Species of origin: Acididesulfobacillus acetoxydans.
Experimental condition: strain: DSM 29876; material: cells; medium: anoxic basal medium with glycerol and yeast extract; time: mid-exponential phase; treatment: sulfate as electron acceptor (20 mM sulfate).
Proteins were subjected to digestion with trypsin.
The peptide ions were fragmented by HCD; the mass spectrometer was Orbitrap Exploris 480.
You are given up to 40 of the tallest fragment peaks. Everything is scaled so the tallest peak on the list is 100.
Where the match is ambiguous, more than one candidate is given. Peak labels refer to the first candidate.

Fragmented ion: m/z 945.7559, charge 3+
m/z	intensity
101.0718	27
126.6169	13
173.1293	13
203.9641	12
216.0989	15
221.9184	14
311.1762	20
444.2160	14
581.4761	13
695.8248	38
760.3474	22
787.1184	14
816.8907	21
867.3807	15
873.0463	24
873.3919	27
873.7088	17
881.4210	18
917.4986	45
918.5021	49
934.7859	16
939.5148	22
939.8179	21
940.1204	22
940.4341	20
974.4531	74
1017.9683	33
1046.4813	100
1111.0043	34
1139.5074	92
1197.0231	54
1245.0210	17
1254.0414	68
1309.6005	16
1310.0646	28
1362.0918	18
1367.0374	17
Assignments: 101.0718 -> immonium Q; 173.1293 -> a2; 216.0989 -> int SQ; 311.1762 -> b3-H2O; 695.8248 -> y15++; 760.3474 -> y16++; 816.8907 -> y17++; 881.4210 -> y18++; 974.4531 -> y20++; 1017.9683 -> y21++; 1046.4813 -> y22++; 1111.0043 -> y23++; 1139.5074 -> y24++; 1197.0231 -> y25++; 1245.0210 -> y26-H2O++; 1254.0414 -> y26++
Best hit: LSQNDGEGSGEELEGGSGEEFGAGPGRGR [strong, 90%]
Formula: C113H175N37O49
Theoretical neutral mass: 2834.2339 Da
Explained intensity: 60%
Cleavages seen: 11 of 28
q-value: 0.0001
Species: Acididesulfobacillus acetoxydans
Observed mass: 2834.246 Da
Order taken from the database: L1-Q3, G10-E11, G15-R29